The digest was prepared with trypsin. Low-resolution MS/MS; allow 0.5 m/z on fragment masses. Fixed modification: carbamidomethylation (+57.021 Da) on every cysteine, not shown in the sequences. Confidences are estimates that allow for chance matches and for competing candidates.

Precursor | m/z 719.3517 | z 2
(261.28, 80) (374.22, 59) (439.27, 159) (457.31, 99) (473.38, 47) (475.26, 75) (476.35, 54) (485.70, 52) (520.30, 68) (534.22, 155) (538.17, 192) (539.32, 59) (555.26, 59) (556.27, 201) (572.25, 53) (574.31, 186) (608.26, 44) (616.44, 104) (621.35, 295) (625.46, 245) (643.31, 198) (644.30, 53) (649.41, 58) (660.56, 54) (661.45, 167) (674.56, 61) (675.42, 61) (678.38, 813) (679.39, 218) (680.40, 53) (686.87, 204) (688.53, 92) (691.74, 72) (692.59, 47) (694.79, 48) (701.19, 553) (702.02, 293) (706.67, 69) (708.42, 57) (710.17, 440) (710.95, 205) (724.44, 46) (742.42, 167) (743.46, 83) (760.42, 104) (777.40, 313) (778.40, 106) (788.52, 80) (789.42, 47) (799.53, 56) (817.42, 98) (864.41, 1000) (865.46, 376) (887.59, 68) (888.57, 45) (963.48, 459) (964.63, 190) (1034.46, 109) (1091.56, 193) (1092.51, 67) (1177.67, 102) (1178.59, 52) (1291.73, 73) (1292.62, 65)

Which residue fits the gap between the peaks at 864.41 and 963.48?
The match is valine (V): gap 99.07, residue mass 99.07.

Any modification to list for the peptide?
No reportable modification.

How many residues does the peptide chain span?
It has 15 residues.

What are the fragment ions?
{"864.41": "y8", "678.38": "y6", "963.48": "y9", "710.17": "prec-18^2", "865.46": "y8 iso1", "777.40": "y7", "621.35": "y5", "625.46": "y13^2", "679.39": "y6 iso1", "556.27": "b7-18", "643.31": "b8-18", "1091.56": "y11", "964.63": "y9 iso1", "574.31": "b7", "742.42": "b9-18", "534.22": "y4", "1034.46": "y10", "778.40": "y7 iso1", "616.44": "y13-18^2", "760.42": "b9", "1177.67": "b13", "457.31": "b6-18", "817.42": "b10", "743.46": "b9-18 iso1", "261.28": "y2", "475.26": "b6", "1291.73": "b14", "1092.51": "y11 iso1", "1292.62": "b14 iso1", "374.22": "y3", "799.53": "b10-18", "1178.59": "b13 iso1"}

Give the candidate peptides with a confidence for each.
TSSAGAVSVGSCINK (very high, 99%)

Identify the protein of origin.
Fibropellin-1 (A0A8W8JHD7), residues 1680 to 1694 (other genes whose proteins hold it: 1).

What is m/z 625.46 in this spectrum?
It is y13^2 at m/z 625.46: the last 13 residues (SAGAVSVGSCINK), charge 2+.

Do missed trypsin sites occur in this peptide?
Missed cleavages: none.